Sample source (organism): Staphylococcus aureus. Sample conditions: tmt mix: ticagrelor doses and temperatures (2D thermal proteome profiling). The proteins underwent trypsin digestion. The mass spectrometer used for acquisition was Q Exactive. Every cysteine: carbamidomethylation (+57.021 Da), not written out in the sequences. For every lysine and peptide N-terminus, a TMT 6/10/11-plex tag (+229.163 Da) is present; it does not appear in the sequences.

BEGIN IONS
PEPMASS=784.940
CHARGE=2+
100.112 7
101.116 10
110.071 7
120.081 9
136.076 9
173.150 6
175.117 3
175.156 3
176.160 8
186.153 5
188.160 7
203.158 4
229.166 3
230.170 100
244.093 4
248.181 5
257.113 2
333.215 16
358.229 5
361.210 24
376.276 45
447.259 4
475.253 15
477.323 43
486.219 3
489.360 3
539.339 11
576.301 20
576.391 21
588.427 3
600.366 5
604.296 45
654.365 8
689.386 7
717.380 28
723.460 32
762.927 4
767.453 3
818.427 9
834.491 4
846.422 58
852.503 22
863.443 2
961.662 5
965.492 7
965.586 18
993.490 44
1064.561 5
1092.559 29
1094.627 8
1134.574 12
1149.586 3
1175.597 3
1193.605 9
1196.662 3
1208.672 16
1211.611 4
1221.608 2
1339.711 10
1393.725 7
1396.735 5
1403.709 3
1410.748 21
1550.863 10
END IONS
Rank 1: MNELEFVTK
Match confidence: almost certain
Monoisotopic mass: 1567.8686 Da
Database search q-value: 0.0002
From protein: Uncharacterized hydrolase SAV1398 (SAV1398, Q99U87)
Protein positions: 1-9
Measured neutral mass: 1567.865 Da
Fragment ions:
120.081 immonium F
230.170 tag ion
244.093 internal NE
333.215 a1
361.210 b1
376.276 y1
447.259 a2
475.253 b2
477.323 y2
486.219 internal NELE
576.301 a3
576.391 y3
604.296 b3
689.386 a4
717.380 b4
723.460 y4
818.427 a5
834.491 y5-H2O
846.422 b5
852.503 y5
965.492 a6
965.586 y6
993.490 b6
1064.561 a7
1092.559 b7
1094.627 y7
1175.597 b8-H2O
1193.605 b8
1208.672 y8